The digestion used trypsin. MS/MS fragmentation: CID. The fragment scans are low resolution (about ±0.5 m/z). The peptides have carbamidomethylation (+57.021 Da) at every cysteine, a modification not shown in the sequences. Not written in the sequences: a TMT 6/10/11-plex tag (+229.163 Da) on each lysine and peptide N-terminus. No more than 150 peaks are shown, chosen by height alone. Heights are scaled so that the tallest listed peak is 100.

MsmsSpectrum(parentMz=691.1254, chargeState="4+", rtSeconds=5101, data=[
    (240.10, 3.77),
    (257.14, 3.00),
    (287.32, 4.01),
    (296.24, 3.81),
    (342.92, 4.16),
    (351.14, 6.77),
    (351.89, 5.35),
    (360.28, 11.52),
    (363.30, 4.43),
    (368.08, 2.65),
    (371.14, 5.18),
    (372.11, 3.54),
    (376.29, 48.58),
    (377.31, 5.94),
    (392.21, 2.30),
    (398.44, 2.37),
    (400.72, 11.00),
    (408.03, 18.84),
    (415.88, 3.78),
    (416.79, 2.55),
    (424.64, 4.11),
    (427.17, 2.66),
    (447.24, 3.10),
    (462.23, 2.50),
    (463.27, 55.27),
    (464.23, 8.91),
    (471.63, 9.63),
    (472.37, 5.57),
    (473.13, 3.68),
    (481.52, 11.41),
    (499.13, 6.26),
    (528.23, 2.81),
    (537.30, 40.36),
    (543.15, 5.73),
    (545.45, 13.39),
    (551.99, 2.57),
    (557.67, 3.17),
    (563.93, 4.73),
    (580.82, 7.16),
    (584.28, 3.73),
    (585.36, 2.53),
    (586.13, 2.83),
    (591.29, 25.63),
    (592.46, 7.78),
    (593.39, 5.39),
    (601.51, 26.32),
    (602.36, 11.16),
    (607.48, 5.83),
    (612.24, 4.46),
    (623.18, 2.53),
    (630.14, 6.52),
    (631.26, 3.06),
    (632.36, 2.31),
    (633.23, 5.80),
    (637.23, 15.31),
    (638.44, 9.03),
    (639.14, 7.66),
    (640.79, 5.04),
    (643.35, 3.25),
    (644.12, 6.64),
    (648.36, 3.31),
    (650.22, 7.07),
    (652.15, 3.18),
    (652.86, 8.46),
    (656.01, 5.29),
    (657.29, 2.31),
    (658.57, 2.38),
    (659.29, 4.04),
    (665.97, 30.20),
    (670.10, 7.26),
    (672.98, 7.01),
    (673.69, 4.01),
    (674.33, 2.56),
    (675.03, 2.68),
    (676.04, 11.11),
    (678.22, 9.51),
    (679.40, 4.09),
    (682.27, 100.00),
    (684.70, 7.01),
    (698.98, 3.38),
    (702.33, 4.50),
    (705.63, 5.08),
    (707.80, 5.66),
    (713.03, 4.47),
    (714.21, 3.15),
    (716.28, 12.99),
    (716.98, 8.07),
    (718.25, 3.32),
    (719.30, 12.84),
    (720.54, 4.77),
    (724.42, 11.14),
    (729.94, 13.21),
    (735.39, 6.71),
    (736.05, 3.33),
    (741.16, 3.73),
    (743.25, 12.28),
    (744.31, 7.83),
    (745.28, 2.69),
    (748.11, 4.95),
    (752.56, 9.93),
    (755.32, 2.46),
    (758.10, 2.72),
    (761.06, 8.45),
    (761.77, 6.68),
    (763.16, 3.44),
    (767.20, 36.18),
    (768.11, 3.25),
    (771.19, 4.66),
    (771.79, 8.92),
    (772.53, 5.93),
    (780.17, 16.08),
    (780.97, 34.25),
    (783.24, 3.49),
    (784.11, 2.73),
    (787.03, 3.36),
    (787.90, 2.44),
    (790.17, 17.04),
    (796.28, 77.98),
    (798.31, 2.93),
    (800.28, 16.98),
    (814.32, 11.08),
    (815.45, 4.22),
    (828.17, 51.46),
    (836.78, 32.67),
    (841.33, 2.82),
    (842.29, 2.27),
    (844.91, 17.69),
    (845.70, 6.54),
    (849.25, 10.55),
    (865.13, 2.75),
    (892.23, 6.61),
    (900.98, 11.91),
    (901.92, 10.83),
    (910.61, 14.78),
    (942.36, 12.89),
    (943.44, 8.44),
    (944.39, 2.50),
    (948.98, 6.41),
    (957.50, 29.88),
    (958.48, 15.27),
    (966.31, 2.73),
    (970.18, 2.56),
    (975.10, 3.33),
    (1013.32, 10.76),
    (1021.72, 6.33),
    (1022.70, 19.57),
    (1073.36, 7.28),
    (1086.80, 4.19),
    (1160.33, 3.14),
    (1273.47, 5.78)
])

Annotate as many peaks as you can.
360.28 (y4^2), 376.29 (y1), 377.31 (y1 isotope), 463.27 (y2), 464.23 (y2 isotope), 481.52 (y6^2), 537.30 (b8^2), 545.45 (y7^2), 591.29 (y3), 592.46 (y3 isotope), 665.97 (b10^2), 716.28 (y10^2), 719.30 (y4), 729.94 (b11^2), 743.25 (b5), 780.97 (y11^2), 814.32 (b6), 815.45 (b6 isotope), 828.17 (b13-H2O^2), 836.78 (b13^2), 844.91 (y12^2), 900.98 (b14^2), 910.61 (y13^2), 942.36 (b7), 943.44 (b7 isotope), 957.50 (b15^2)

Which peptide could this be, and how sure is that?
  EALSLAQMQEQTLQLEQQSK: 99%

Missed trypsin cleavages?
No.

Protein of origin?
ATPase family AAA domain-containing protein 3A (Atad3a, Q925I1), residues 72 to 91.

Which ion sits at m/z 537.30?
m/z 537.30 represents b8^2, namely the first 8 residues (EALSLAQM), charge 2+.